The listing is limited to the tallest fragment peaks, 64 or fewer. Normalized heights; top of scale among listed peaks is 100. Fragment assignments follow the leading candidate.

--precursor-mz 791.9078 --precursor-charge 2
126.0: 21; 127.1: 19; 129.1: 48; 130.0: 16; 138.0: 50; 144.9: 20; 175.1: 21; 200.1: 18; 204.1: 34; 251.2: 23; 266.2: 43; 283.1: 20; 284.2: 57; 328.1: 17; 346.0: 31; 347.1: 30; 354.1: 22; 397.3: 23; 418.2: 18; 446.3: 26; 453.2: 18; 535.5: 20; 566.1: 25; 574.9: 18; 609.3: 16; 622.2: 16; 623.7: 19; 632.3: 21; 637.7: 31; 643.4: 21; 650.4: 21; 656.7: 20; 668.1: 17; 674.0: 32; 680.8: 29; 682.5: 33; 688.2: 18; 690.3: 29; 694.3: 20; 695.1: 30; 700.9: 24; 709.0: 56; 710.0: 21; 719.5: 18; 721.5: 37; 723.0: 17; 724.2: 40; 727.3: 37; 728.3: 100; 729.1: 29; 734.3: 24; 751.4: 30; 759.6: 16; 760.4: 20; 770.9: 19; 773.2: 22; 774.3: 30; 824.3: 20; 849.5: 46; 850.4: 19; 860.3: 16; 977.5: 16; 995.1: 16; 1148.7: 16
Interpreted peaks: nothing assigned
Peptide: no confident match
Neutral mass: 1581.801 Da

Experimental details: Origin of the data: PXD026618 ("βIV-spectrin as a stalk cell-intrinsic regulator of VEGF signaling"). The biological source of the sample is Mus musculus. Recorded for this sample: material: endothelial cells. The mass spectrometer was Orbitrap Fusion Lumos. Fragments were measured at unit resolution, so match them within 0.5 m/z.